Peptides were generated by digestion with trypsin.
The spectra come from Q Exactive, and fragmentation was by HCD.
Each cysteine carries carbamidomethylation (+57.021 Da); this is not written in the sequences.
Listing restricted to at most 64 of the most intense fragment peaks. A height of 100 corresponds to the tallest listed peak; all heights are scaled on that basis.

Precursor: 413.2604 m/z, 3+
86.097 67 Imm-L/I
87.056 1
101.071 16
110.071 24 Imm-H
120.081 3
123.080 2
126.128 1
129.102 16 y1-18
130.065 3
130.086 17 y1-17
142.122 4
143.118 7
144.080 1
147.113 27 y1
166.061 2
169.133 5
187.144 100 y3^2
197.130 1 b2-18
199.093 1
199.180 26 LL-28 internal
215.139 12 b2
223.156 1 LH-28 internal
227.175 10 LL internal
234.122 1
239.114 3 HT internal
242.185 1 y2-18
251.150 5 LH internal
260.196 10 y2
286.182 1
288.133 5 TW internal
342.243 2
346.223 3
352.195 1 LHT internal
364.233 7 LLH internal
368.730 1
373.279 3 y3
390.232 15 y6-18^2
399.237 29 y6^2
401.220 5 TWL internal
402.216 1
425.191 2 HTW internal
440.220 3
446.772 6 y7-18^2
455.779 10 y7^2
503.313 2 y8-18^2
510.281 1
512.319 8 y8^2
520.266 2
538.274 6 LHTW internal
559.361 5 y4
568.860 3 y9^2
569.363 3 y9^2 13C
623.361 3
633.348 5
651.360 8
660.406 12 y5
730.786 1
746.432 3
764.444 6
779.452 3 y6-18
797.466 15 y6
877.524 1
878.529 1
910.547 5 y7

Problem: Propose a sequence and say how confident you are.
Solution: TLLLHTWLLK
ID confidence: very high, 99%

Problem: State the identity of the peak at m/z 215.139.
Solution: The signal at m/z 215.139 corresponds to b2, namely the first 2 residues (TL), charge 1+.

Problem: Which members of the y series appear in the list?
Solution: y1, y2, y3, y4, y5, y6, y7, y8 and y9.

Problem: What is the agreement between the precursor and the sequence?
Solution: m/z calculated: 413.2604. Resulting error: 0.0 ppm.